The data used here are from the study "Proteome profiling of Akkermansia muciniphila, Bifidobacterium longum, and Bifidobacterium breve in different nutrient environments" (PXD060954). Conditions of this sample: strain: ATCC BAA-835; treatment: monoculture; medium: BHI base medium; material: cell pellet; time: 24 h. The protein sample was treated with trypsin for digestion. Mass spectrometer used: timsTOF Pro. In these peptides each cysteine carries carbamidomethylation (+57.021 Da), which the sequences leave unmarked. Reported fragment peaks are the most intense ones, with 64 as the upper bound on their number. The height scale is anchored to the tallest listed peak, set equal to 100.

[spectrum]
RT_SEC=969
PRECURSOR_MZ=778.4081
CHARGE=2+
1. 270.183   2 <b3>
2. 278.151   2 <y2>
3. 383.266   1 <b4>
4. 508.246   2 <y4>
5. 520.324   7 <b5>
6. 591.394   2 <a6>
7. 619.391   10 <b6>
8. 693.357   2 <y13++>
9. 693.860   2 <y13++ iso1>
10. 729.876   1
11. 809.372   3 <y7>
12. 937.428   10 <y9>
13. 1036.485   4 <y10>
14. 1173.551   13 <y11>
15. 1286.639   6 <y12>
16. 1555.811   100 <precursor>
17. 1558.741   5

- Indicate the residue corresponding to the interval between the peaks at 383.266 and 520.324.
  Observed difference: 137.058. Matching residue: histidine (H). Residue mass: 137.059.

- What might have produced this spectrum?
  #1 VAVIHVGAATETEMK	99%

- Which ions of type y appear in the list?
  y2, y4, y7, y9, y10, y11, y12 and y13.

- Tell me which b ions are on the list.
  b3, b4, b5 and b6.